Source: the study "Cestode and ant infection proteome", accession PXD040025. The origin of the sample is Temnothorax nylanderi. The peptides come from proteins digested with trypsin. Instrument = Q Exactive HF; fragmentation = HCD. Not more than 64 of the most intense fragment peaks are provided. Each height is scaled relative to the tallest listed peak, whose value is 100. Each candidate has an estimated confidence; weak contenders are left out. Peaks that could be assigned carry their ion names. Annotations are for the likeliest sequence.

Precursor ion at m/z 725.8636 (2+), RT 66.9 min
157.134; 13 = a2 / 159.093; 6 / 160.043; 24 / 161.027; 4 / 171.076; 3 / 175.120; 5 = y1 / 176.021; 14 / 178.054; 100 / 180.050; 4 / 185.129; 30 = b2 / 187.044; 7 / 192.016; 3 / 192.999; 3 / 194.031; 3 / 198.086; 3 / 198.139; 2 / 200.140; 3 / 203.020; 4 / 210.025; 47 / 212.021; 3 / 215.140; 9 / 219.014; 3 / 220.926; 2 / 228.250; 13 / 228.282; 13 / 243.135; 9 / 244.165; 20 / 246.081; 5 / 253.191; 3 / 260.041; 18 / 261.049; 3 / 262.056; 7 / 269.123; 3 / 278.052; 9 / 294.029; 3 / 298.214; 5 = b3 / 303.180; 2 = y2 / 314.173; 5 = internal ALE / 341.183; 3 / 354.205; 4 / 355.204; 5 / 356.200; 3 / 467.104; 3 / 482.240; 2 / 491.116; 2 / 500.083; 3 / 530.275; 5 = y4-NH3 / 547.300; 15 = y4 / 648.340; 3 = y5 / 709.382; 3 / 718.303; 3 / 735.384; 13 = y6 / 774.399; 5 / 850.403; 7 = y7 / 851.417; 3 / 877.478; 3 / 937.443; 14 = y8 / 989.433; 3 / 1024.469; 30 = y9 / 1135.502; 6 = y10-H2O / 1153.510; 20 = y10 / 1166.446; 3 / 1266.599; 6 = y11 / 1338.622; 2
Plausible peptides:
- LALESSDSTPFQR (very high)
Modified residues: none
Chemical formula: C62H99N17O23
Monoisotopic mass: 1449.7100 Da
Matched intensity: 31%
Bonds covered: 10 of 12
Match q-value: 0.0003
Residues whose order the peaks leave open: L1-A2, P10-F11